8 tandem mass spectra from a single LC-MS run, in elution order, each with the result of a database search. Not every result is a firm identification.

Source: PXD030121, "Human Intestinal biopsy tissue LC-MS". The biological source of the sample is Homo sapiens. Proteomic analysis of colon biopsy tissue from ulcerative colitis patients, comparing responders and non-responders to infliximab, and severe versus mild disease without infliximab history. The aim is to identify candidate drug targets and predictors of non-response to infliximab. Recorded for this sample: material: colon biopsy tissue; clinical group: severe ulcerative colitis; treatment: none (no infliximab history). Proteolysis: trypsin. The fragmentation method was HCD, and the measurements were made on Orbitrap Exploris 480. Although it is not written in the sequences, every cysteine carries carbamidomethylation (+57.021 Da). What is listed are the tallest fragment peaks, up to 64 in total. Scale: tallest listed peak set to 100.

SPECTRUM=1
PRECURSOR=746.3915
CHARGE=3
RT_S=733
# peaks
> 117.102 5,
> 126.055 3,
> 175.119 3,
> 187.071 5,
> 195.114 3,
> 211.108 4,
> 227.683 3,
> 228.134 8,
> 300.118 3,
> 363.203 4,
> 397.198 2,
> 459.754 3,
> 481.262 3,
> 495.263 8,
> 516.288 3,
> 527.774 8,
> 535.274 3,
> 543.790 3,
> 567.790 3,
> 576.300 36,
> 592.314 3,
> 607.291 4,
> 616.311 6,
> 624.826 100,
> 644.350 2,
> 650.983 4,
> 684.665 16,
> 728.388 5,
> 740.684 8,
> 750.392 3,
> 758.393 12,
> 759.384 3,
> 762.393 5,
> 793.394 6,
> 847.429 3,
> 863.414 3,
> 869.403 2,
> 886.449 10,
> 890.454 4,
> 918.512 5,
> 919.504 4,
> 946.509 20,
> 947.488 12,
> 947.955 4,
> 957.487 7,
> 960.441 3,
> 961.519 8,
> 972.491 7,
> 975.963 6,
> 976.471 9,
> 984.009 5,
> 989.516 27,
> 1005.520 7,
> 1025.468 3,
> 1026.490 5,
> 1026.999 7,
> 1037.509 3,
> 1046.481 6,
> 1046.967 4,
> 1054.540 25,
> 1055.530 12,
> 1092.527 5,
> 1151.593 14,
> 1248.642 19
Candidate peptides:
#1 VQEK[Carbamyl]QHPVPPPAQNQNQVR (85%)
#2 none of these (15%)
Peak labels: 175.119 y1 | 195.114 int PP | 211.108 b2-NH3 | 228.134 b2 | 363.203 int PPPA | 397.198 b6^2 | 495.263 b8^2 | 516.288 y4 | 527.774 y9^2 | 535.274 b9-NH3^2 | 543.790 b9^2 | 567.790 y10-NH3^2 | 576.300 y10^2 | 592.314 b10^2 | 616.311 y11-NH3^2 | 624.826 y11^2 | 644.350 y5 | 758.393 y6 | 793.394 b6 | 886.449 y7 | 890.454 b7 | 957.487 y8 | 961.519 a8 | 972.491 b8-NH3 | 989.516 b8 | 1005.520 y17^2 | 1037.509 y9-NH3 | 1054.540 y9 | 1151.593 y10 | 1248.642 y11

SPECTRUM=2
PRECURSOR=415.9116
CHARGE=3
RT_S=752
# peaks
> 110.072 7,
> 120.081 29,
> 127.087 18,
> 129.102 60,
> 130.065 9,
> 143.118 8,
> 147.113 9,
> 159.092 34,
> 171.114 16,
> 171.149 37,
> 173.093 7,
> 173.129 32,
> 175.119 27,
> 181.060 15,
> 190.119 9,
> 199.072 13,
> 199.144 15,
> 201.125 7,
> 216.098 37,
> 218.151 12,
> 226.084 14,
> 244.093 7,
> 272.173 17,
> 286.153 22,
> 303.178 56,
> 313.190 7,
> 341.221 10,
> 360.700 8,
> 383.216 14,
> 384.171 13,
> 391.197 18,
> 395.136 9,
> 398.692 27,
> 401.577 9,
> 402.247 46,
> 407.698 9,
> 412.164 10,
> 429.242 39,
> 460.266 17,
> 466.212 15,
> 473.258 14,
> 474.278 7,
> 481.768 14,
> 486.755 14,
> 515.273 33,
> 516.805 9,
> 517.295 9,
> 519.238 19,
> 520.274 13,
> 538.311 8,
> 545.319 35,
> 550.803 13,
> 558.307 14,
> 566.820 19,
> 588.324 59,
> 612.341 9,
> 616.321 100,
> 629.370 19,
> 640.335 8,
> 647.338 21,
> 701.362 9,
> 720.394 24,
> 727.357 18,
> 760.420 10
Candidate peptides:
#1 LGLAK[Carbamyl]SIHHAR (70%)
#2 none of these (30%)
Peak labels: 110.072 immonium H | 143.118 a2 | 171.114 b2 | 175.119 y1 | 360.700 y6^2 | 383.216 y3 | 473.258 y8-NH3^2 | 481.768 y8^2 | 520.274 y4 | 538.311 y9^2 | 558.307 y10-NH3^2 | 566.820 y10^2 | 720.394 y6

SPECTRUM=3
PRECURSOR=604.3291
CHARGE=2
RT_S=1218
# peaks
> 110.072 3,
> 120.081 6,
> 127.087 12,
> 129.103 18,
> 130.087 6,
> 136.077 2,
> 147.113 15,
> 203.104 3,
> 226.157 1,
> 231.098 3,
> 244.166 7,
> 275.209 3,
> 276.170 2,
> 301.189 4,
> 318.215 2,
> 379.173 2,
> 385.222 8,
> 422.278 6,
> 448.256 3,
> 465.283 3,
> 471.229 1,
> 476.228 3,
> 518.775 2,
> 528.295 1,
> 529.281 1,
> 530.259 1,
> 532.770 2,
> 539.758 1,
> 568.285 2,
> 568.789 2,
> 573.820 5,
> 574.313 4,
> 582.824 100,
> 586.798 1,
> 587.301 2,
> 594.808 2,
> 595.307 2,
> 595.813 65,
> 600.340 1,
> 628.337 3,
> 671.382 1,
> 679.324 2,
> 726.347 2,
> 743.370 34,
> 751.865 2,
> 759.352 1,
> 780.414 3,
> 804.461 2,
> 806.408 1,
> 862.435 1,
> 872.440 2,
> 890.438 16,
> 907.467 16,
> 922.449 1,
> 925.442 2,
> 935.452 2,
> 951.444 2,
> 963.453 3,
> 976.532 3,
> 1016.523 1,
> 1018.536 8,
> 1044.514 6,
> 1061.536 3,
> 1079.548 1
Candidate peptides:
#1 RLDGSVDFK[Carbamyl]K (90%)
Peak labels: 120.081 immonium F | 129.103 y1-H2O | 130.087 y1-NH3 | 147.113 y1 | 301.189 y2-NH3 | 318.215 y2 | 385.222 b3 | 448.256 y3-NH3 | 465.283 y3 | 595.813 p-NH3^2 | 628.337 b6 | 726.347 b7-NH3 | 743.370 b7 | 806.408 y7-NH3 | 890.438 b8 | 1044.514 b9-NH3 | 1061.536 b9

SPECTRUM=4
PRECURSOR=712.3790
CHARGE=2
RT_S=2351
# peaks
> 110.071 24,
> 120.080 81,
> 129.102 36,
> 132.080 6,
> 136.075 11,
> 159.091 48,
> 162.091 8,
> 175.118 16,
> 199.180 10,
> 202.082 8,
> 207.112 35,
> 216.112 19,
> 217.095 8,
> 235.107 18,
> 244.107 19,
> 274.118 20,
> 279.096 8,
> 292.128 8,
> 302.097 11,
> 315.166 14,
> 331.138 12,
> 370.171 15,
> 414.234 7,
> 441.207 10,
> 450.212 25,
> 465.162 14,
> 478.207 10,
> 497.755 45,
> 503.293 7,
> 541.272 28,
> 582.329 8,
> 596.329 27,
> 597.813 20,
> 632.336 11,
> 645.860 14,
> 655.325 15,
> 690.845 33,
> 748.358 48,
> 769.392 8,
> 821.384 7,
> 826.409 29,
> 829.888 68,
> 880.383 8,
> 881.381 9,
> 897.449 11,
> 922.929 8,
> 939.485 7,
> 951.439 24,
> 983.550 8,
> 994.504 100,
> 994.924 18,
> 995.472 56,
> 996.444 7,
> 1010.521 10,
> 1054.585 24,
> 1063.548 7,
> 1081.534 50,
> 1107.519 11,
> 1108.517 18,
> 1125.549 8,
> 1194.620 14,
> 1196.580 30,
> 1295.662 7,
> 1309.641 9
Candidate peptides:
#1 KVADALTNAVAHVD (99%)
Peak labels: 110.071 immonium H | 370.171 y3 | 414.234 b4 | 441.207 y4 | 596.329 b12^2 | 645.860 b13^2 | 826.409 y8 | 939.485 y9 | 983.550 b10 | 1010.521 y10 | 1054.585 b11 | 1108.517 y11-NH3 | 1125.549 y11 | 1196.580 y12 | 1295.662 y13

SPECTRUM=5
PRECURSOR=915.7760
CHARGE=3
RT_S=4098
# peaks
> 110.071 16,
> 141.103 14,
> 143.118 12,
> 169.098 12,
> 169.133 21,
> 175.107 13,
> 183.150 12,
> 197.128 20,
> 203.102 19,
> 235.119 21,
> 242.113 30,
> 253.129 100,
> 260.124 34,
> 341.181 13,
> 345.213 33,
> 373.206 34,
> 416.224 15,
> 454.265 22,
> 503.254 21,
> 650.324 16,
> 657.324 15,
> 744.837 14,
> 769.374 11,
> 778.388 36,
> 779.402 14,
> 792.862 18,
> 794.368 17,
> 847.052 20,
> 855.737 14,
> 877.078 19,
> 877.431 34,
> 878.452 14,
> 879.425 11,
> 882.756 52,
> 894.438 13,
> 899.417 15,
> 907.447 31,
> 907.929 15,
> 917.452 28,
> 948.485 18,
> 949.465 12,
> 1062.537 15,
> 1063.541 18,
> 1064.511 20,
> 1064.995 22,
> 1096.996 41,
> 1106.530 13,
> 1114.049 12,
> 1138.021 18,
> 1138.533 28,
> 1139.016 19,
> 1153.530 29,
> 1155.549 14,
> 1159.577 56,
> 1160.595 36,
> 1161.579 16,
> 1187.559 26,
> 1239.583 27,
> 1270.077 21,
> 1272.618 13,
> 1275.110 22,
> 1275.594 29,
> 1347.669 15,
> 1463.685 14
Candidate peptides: unknown

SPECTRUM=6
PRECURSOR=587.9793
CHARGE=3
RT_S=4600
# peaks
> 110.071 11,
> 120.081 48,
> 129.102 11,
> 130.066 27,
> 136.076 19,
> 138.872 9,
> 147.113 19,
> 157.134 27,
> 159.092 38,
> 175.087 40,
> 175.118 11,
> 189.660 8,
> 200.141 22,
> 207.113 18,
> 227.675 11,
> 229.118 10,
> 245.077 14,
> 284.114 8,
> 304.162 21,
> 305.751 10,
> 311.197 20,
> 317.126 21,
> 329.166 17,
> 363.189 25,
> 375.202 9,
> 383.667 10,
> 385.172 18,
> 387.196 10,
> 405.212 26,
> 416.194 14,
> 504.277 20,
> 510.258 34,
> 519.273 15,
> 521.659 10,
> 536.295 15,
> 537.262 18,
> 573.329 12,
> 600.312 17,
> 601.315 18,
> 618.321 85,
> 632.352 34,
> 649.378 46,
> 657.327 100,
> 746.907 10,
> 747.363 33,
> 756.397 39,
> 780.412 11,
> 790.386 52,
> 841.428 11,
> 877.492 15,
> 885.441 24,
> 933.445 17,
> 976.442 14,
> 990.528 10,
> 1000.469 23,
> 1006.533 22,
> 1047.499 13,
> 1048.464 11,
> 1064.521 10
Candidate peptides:
#1 NIHK[Carbamyl]LLDEVFFSEK (90%)
Peak labels: 110.071 immonium H | 120.081 immonium F | 129.102 y1-H2O | 147.113 y1 | 200.141 a2 | 229.118 int LD | 245.077 int DE | 329.166 y5^2 | 363.189 y3 | 510.258 y4 | 519.273 b4-NH3 | 536.295 b4 | 618.321 b10-NH3^2 | 632.352 b5-NH3 | 649.378 b5 | 657.327 y5 | 756.397 y6 | 877.492 b7 | 885.441 y7 | 1000.469 y8 | 1006.533 b8

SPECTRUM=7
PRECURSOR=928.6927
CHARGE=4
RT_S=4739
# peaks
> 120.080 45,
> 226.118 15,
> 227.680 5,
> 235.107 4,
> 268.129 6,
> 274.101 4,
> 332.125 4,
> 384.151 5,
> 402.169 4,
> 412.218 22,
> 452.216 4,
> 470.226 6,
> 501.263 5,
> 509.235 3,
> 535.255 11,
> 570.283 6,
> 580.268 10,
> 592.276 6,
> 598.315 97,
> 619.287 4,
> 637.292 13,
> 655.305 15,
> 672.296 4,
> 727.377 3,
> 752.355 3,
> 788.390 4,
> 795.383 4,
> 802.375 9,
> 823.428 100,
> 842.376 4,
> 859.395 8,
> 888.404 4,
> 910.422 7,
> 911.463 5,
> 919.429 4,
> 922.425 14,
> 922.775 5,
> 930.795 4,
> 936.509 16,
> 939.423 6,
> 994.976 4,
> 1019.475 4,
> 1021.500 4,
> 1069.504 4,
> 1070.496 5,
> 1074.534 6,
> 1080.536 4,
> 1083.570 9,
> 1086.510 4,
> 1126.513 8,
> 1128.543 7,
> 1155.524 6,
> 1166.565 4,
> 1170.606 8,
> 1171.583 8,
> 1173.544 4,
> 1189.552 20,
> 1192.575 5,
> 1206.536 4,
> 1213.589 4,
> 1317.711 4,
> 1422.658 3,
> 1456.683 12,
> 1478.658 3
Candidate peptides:
#1 TGDAGPVGPP[Oxidation]GPP[Oxidation]GPP[Oxidation]GPP[Oxidation]GPPSAGFDFSFLPQPPQEK (35%)
#2 none of these (65%)
Peak labels: 120.080 immonium F | 226.118 int PQ | 235.107 int FS | 268.129 int GPP[Oxidation] | 274.101 b3 | 384.151 b5-H2O | 402.169 b5 | 412.218 y7^2 | 452.216 int PPQE | 501.263 y4 | 580.268 b7-H2O | 598.315 y5 | 637.292 b8-H2O | 655.305 b8 | 752.355 b9 | 823.428 y7 | 922.425 b11 | 936.509 y8 | 994.976 y18^2 | 1019.475 b12 | 1083.570 y9 | 1128.543 y21^2 | 1170.606 y10 | 1189.552 b14 | 1213.589 y23^2 | 1456.683 b17

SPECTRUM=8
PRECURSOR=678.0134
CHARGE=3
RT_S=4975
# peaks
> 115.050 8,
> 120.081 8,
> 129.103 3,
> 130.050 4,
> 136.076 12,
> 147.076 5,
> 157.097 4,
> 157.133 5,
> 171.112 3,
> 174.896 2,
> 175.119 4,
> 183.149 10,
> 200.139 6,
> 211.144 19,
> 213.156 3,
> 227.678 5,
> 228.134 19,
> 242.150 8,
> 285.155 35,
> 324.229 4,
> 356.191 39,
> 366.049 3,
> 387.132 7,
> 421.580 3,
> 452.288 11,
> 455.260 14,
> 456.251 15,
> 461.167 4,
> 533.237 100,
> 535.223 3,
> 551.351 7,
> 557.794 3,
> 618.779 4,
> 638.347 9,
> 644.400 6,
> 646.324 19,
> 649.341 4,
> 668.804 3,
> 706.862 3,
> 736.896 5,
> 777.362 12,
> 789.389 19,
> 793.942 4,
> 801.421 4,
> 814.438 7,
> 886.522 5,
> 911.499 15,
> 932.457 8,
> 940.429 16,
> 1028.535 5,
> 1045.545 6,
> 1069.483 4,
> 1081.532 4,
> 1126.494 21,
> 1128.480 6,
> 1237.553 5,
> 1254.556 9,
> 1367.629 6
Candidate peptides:
#1 [Carbamyl]-AIGAVPLIQGEYMIPCEK (90%)
Peak labels: 115.050 b1 | 129.103 y1-H2O | 136.076 immonium Y | 171.112 int IG | 183.149 int PL-CO | 200.139 a2 | 211.144 int PL | 228.134 b2 | 242.150 int IQ | 285.155 b3 | 324.229 int PLI | 356.191 b4 | 387.132 int PCE | 452.288 int PLIQ | 455.260 b5 | 533.237 y4 | 618.779 y10-H2O^2 | 638.347 int PLIQGE | 646.324 y5 | 777.362 y6 | 789.389 y13^2 | 940.429 y7 | 1069.483 y8 | 1126.494 y9 | 1254.556 y10 | 1367.629 y11